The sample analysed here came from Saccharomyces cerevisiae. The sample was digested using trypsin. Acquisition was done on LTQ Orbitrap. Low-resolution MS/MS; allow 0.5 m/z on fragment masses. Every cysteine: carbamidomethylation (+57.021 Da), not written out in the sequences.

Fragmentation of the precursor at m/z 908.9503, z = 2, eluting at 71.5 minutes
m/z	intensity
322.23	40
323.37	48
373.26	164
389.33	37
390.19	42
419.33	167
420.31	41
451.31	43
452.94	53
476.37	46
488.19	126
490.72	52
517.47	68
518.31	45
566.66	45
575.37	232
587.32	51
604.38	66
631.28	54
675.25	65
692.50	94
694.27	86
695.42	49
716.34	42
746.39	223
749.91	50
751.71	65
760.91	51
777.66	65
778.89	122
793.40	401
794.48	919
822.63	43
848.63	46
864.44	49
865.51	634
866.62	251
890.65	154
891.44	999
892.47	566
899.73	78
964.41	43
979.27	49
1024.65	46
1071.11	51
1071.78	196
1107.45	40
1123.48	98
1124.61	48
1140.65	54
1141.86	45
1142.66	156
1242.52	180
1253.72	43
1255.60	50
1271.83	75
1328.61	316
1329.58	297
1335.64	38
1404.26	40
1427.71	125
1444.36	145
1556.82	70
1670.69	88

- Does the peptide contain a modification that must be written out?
  Yes, the peptide carries a heavy SILAC label on K16.

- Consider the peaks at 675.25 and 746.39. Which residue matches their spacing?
  Difference 71.14, in line with alanine (A) (residue mass 71.04).

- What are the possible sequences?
  FIEVGEAYDVLSDPEK[Label:13C(6)] [99%]

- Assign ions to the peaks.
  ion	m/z
b3	390.19
y4-H2O	476.37
b6	675.25
y6	694.27
y6+i	695.42
b7	746.39
y14²⁺	778.89
y7	793.40
b8-H2O or y8-NH3	891.44
b10	1123.48
y10	1142.66
y11-H2O	1253.72
y12	1328.61
y12+i	1329.58
y13	1427.71
y14	1556.82

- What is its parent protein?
  DnaJ-related protein SCJ1 (SCJ1, P25303), residues 65 to 80.

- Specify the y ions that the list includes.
  y6, y7, y10, y12, y13 and y14.

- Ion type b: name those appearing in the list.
  b3, b6, b7 and b10.